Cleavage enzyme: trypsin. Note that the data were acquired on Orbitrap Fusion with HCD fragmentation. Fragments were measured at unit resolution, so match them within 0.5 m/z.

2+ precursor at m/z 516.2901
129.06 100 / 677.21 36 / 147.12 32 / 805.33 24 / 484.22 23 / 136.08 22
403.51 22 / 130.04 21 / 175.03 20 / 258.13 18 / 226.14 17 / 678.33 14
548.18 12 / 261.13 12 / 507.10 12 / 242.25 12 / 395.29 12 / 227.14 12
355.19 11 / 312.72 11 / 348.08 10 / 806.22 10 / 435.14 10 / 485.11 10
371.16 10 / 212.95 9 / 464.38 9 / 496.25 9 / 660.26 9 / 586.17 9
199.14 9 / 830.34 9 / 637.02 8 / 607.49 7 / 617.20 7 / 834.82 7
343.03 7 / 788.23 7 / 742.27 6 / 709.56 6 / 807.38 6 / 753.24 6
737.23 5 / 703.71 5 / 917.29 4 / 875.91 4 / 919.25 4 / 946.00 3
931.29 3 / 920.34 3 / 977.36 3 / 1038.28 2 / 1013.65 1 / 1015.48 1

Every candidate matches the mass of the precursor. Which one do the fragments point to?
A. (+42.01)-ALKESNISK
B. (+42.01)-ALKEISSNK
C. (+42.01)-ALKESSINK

The answer is B, (+42.01)-ALKEISSNK. The counts of b and y ions that match are 10 for A, 13 for B and 10 for C.

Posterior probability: 99%
Peaks accounted for: 147.12 = y1 | 261.13 = y2 | 348.08 = y3 | 435.14 = y4 | 548.18 = y5 | 677.21 = y6 | 805.33 = y7 | 355.19 = b3 | 484.22 = b4 | 129.06 = y1-H2O | 660.26 = y6-NH3 | 753.24 = b7-H2O | 199.14 = a2 | 507.10 = precursor-H2O^2+ | 485.11 = b4 iso1 | 678.33 = y6 iso1 | 806.22 = y7 iso1